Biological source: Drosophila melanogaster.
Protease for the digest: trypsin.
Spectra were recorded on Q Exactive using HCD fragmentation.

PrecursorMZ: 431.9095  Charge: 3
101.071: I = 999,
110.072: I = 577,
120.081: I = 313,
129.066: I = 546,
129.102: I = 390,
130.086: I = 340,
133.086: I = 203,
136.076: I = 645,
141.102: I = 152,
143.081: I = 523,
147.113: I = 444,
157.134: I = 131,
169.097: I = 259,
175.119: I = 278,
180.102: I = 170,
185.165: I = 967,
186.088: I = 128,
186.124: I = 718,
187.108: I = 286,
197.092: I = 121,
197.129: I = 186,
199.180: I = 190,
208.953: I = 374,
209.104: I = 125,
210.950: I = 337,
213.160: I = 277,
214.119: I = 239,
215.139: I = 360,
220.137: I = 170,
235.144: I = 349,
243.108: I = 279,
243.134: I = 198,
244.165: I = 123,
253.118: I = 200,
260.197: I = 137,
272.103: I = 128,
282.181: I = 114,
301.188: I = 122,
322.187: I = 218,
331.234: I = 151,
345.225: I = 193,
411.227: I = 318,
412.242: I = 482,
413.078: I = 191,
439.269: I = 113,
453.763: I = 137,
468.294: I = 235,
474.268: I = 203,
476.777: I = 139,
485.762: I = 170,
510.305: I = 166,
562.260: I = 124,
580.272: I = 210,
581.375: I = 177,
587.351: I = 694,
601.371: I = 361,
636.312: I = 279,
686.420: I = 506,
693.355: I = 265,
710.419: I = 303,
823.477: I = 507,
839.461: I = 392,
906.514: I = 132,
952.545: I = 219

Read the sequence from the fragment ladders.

The precursor at m/z 431.9095 with charge 3+ has a neutral mass of 1292.707 Da.

We read the y series from the C-terminus, starting from water plus a proton (19.018):
y1 147.113: +128.095 = K
y2 260.197: +113.084 = L/I
y3 331.234: +71.037 = A
y4 468.294: +137.060 = H
y5 581.375: +113.081 = L/I
y6 710.419: +129.044 = E
y7 839.461: +129.042 = E
y8 952.545: +113.084 = L/I
Subtracting the last y ion from MH+: 341.17 = a gap that this step does not resolve

Starting from a proton (1.007), the b series reads from the N-terminus:
b(n) 129.066: +128.059 = perhaps Q, or A + G (order unknown)
b(n) 243.108: +114.042 = N

b 243.108 plus y 952.545 differs from the neutral mass plus two protons by 99.07 = V

Sequence with mass gaps: [gap 128.059]NVLEELHALK. Mass does not tell L from I, so L stands for either.

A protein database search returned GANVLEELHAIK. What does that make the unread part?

Gap 128.059 -> GA (128.059)
Whole peptide: calculated 1292.709 Da, measured 1292.707.

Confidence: 0.99
Fragment ions:
a2 101.071
imm. H 110.072
b2 129.066
y1-H2O 129.102
y1-NH3 130.086
y1 147.113
b3 243.108
y2 260.197
internal LHA 322.187
y3 331.234
y7-H2O 2+ 411.227
y4 468.294
y8 2+ 476.777
y5 581.375
y6 710.419
y7 839.461
y8 952.545